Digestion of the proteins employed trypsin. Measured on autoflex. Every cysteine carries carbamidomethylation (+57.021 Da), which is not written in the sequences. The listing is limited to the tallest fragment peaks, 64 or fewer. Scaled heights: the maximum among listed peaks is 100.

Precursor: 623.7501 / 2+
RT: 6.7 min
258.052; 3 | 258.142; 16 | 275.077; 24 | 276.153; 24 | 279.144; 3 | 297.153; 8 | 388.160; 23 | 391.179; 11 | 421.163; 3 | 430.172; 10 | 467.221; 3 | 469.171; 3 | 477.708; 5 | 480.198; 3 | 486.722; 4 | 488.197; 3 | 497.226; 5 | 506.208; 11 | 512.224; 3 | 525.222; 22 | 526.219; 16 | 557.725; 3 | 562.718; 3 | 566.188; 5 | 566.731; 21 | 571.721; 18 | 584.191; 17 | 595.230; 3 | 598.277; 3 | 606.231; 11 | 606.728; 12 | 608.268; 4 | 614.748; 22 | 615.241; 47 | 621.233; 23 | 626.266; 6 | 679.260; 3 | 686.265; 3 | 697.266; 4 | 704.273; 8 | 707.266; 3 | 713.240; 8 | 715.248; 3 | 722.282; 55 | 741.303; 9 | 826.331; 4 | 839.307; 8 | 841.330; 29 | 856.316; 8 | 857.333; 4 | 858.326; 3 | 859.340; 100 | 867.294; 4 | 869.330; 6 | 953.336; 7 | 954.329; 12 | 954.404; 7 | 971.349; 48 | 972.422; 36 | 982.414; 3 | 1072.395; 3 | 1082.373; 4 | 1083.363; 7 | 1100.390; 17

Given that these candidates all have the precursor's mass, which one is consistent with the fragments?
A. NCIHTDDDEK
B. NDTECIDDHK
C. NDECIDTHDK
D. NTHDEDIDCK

Result: A, NCIHTDDDEK. b and y ions that find a matching peak: 18 for A, 2 for B, 2 for C and 2 for D.

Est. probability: 99%
Fragment assignments:
y2: 276.153
y3: 391.179
y4: 506.208
y5: 621.233
y6: 722.282
y7: 859.340
y7(2+): 430.172
y8: 972.422
y8(2+): 486.722
y9(2+): 566.731
b2: 275.077
b3: 388.160
b4: 525.222
b5: 626.266
b6: 741.303
b7: 856.316
b8: 971.349
b9: 1100.390
y2-H2O: 258.142
y4-H2O: 488.197
y6-H2O: 704.273
y7-H2O: 841.330
y7-H2O(2+): 421.163
y8-H2O: 954.404
y8-H2O(2+): 477.708
y9-H2O(2+): 557.725
b2-NH3: 258.052
b5-H2O: 608.268
b7-NH3: 839.307
b8-H2O: 953.336
b8-NH3: 954.329
b9-H2O: 1082.373
b9-NH3: 1083.363
a4: 497.226
a5: 598.277
a9: 1072.395
precursor-H2O(2+): 614.748
precursor-NH3(2+): 615.241
int(IHTD): 467.221
int(CIHT): 512.224